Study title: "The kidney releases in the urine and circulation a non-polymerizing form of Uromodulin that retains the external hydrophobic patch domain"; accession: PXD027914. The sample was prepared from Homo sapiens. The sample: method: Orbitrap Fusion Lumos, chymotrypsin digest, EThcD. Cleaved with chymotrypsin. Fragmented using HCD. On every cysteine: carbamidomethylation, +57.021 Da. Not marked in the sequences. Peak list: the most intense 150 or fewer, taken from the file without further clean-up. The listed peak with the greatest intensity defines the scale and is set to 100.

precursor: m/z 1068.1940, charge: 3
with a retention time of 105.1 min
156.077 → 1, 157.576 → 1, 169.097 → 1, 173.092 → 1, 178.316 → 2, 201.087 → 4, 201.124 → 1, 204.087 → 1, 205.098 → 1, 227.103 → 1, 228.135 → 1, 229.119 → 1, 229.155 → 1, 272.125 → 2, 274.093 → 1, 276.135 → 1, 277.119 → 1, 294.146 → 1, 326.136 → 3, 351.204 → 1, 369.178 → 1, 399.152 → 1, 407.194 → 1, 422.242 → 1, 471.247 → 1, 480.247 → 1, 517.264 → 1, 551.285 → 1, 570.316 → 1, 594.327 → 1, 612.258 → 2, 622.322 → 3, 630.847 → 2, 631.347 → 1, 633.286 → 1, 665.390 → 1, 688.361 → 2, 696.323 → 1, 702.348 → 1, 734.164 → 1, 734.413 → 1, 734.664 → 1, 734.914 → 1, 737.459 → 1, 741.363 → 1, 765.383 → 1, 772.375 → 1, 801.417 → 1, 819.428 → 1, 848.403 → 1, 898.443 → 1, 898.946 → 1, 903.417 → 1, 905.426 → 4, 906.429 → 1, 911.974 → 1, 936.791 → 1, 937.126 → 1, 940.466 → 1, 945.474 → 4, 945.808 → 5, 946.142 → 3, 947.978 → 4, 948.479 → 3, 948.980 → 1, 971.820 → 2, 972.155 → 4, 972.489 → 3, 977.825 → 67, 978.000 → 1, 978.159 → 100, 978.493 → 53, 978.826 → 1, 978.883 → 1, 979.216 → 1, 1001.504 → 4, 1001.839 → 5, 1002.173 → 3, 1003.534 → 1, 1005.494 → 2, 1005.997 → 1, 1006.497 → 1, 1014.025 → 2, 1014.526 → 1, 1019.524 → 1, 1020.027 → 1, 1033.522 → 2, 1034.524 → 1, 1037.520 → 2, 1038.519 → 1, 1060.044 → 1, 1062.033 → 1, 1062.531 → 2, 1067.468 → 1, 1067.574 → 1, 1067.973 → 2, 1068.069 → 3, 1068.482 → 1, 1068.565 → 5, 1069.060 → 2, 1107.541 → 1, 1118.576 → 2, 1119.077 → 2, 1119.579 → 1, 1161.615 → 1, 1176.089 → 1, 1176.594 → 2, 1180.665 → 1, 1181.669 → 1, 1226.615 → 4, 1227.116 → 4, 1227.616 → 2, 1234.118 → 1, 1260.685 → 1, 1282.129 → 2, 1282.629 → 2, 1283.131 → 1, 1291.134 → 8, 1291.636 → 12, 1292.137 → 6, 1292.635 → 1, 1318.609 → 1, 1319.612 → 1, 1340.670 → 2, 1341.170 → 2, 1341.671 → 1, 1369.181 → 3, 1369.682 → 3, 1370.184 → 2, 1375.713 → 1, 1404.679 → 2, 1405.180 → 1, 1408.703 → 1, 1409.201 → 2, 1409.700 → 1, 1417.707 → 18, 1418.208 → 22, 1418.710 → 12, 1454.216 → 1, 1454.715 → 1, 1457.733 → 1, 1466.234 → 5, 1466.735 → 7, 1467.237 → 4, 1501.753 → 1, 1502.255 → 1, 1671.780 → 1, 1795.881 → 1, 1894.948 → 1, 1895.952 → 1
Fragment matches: 848.403 (y10) | 905.426 (y11 +G) | 1033.522 (y12 +K) | 517.264 (y12(2+)) | 1161.615 (y13 +K) | 1260.685 (y14 +V) | 630.847 (y14(2+)) | 1375.713 (y15 +D) | 688.361 (y15(2+)) | 1795.881 (y19) | 898.443 (y19(2+)) | 1894.948 (y20 +V) | 947.978 (y20(2+)) | 1005.494 (y21(2+) +D) | 1062.033 (y22(2+) +I) | 1118.576 (y23(2+) +L) | 1176.089 (y24(2+) +D) | 1226.615 (y25(2+) +T) | 1291.134 (y26(2+) +E) | 1340.670 (y27(2+) +V) | 1369.181 (y28(2+) +G) | 1417.707 (y29(2+) +P) | 1466.234 (y30(2+) +P) | 977.825 (y30(3+)) | 1501.753 (y31(2+) +A) | 1001.504 (y31(3+)) | 201.087 (b2 +AE) | 272.125 (b3 +A) | 369.178 (b4 +P) | 622.322 (b7 +PGV) | 205.098 (y2-18) | 1282.129 (y26-18(2+)) | 1408.703 (y29-18(2+)) | 1457.733 (y30-17(2+)) | 173.092 (a2) | 594.327 (a7) | 1062.531 (parent-17(3+)) | 169.097 (internal AP) | 201.124 (internal VE-28) | 229.119 (internal VE) | 351.204 (internal PPGV) | 480.247 (internal PPGVE) | 631.347 (y14(2+) 13C) | 898.946 (y19(2+) 13C) | 906.429 (y11 13C) | 948.479 (y20(2+) 13C) | 948.980 (y20(2+) 13C2) | 978.159 (y30(3+) 13C) | 978.493 (y30(3+) 13C2) | 978.826 (y30(3+) 13C3) | 1001.839 (y31(3+) 13C) | 1002.173 (y31(3+) 13C2) | 1005.997 (y21(2+) 13C) | 1006.497 (y21(2+) 13C2) | 1034.524 (y12 13C) | 1119.077 (y23(2+) 13C) | 1119.579 (y23(2+) 13C2) | 1176.594 (y24(2+) 13C) | 1227.116 (y25(2+) 13C) | 1227.616 (y25(2+) 13C2) | 1282.629 (y26-18(2+) 13C) | 1283.131 (y26-18(2+) 13C2) | 1291.636 (y26(2+) 13C) | 1292.137 (y26(2+) 13C2) | 1292.635 (y26(2+) 13C3) | 1341.170 (y27(2+) 13C) | 1341.671 (y27(2+) 13C2) | 1369.682 (y28(2+) 13C) | 1370.184 (y28(2+) 13C2) | 1409.201 (y29-18(2+) 13C) | 1409.700 (y29-18(2+) 13C2) | 1418.208 (y29(2+) 13C) | 1418.710 (y29(2+) 13C2) | 1466.735 (y30(2+) 13C) | 1467.237 (y30(2+) 13C2) | 1502.255 (y31(2+) 13C) | 1895.952 (y20 13C)
Peptide call: AEAPPGVETDLIDVGFTDDVKKGGPGRGGSGGF, 0.99
Calculated mass: 3201.5578 Da; Precursor error: +0.7 ppm; Matched intensity: 82%; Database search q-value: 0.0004; Protein: IST1 homolog (IST1, P53990); Position in protein: 185-217; Taxon: Homo sapiens; Cleavage: one end was not made by the enzyme; Order not shown by the fragments: A1-E2, G15-D18, G24-F33